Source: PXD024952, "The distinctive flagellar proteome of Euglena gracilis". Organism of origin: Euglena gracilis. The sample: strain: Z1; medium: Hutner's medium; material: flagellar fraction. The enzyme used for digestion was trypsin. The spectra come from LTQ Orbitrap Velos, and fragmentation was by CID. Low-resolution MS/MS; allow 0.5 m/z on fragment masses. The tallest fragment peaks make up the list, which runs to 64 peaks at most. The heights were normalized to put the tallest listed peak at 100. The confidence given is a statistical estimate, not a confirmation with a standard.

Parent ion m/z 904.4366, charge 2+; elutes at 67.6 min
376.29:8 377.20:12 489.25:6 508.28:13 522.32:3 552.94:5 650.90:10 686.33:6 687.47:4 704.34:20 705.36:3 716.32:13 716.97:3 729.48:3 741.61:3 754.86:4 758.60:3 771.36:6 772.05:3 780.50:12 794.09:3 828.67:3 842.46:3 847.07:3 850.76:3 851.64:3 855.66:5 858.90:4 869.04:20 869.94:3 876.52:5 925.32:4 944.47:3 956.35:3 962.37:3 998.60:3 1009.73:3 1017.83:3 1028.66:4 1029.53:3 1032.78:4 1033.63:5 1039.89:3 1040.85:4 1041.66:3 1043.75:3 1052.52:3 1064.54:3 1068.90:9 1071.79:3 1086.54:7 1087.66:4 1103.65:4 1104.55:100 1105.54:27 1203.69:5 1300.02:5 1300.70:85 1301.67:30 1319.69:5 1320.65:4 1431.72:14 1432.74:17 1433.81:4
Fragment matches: 376.29 is y4, 377.20 is b3, 489.25 is y5, 508.28 is b4, 552.94 is y10^2, 650.90 is y12^2, 686.33 is b6-H2O, 704.34 is b6, 705.36 is b6 isotope, 716.32 is y7 or y13^2, 780.50 is y14^2, 876.52 is y8, 1064.54 is a9, 1086.54 is y10-H2O, 1087.66 is y10-H2O isotope, 1104.55 is y10, 1105.54 is y10 isotope, 1203.69 is y11, 1300.70 is y12, 1319.69 is b11, 1320.65 is b11 isotope, 1431.72 is y13, 1432.74 is b12, 1433.81 is b12 isotope
Peptide: TFQMPVPMC[+57.0215]NIIN[+0.9840]GGK
Match confidence: 95%
Precursor mass error: +6.6 ppm; Cleavages seen: 8 of 15; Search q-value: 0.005; From protein: phosphopyruvate hydratase (eno02, Q9LEK7); Precursor neutral mass: 1806.859 Da; Order not shown by the fragments: T1-F2, P7-M8, C9-I11, N13-K16